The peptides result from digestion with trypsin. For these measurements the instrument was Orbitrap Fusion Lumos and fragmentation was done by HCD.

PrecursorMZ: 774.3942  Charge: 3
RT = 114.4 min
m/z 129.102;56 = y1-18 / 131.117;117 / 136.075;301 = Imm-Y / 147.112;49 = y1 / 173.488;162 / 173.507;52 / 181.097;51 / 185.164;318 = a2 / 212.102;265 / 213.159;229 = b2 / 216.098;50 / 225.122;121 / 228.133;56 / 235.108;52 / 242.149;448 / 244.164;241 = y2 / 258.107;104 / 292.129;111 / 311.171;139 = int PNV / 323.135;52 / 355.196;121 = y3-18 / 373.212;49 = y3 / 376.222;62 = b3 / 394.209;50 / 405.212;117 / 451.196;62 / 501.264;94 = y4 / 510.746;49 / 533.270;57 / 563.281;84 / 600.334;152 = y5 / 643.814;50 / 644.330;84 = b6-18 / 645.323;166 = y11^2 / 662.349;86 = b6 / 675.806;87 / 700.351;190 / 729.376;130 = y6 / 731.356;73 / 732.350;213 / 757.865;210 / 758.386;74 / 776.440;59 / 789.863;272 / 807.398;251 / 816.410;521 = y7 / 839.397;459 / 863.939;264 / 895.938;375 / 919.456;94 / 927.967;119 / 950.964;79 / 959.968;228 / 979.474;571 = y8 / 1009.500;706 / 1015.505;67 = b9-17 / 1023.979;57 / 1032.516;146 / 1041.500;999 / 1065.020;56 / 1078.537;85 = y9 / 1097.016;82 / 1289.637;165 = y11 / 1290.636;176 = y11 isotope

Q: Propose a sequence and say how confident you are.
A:
* LVYATNIQEPNVYSEVQEPK 99%

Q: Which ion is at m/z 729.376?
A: The peak at m/z 729.376 comes from y6, that is, the last 6 residues (EVQEPK), charge 1+.

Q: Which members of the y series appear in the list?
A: y1, y2, y3, y4, y5, y6, y7, y8, y9 and y11.

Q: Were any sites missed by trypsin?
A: The peptide contains none.

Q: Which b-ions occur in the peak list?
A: b2, b3 and b6.